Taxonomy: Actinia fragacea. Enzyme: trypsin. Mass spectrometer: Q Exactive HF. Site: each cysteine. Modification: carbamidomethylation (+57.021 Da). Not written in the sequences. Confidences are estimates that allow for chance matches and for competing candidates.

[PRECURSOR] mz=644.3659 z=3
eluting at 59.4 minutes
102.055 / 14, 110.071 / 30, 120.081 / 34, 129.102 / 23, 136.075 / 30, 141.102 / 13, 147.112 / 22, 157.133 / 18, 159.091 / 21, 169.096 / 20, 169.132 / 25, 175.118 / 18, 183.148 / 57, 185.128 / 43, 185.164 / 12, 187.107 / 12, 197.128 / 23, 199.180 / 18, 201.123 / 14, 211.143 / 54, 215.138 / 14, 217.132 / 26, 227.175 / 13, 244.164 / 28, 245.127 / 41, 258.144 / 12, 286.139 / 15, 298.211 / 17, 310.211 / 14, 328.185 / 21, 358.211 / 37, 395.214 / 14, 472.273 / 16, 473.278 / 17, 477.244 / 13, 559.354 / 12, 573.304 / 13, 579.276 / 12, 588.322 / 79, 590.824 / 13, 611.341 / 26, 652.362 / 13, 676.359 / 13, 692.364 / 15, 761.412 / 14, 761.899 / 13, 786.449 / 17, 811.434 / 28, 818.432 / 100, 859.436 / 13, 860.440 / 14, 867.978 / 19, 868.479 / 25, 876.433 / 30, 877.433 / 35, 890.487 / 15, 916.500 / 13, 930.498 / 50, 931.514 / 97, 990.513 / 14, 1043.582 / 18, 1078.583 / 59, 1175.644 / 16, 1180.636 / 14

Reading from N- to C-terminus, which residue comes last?
Lysine (K)

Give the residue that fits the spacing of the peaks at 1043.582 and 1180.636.
A difference of 137.054 is observed; it matches histidine (H), residue mass 137.059.

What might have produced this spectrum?
VPLVNEVHIGSPVIGSWK
Confidence in the match: firm

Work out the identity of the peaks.
immonium E = 102.055; immonium H = 110.071; y1-18 = 129.102; y1 = 147.112; immonium W = 159.091; a2 = 169.132; b2 = 197.128; internal-IGS = 258.144; b3 = 310.211; y4 = 477.244; y5-17 = 573.304; y11^2 = 590.824; y17^3 = 611.341; b6 = 652.362; y14^2 = 761.899; y7 = 786.449; y15^2 = 811.434; y16^2 = 867.978; y16^2 isotope = 868.479; y17^2 = 916.500; y9 = 930.498; y10 = 1043.582; y11 = 1180.636